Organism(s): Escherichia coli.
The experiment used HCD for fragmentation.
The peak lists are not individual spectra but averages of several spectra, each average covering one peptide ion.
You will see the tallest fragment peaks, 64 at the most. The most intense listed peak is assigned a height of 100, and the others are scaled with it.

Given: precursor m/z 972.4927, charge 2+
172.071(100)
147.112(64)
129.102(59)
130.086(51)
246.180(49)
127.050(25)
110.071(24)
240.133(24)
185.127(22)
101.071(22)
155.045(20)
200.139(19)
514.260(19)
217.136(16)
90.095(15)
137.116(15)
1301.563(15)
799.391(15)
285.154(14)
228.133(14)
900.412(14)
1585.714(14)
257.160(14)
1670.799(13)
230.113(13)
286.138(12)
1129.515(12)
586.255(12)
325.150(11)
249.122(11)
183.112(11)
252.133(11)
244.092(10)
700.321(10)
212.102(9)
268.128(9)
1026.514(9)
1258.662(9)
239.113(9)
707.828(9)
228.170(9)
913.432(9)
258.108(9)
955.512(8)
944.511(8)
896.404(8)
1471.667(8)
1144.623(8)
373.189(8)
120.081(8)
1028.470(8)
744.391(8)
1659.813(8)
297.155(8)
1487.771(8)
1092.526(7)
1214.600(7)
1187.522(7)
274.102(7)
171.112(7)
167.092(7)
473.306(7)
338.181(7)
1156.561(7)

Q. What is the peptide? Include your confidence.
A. GNIGDTQNSIRGEENIVK
Conf.: 0.99

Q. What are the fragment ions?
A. b2 172.07, y1 147.11, y1-H2O 129.10, y1-NH3 130.09, y2 246.18, imm. Q 101.07, b2-NH3 155.05, internal NI-CO 200.14, b3 285.15, internal NI 228.13, b15 1585.71, a3 257.16, internal TQ 230.11, internal IGD 286.14, b4-NH3 325.15, internal EN 244.09, internal TQ-H2O 212.10, b3-NH3 268.13, y11 1258.66, y2-H2O 228.17, y8 944.51, b14 1471.67, y10 1144.62, y13(2+) 744.39, y15 1659.81, y13 1487.77, internal GDT 274.10, internal IG 171.11, y4 473.31, b11 1156.56

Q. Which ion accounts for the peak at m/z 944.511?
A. Ion y8 is the peak at m/z 944.511: the last 8 residues (RGEENIVK), charge 1+.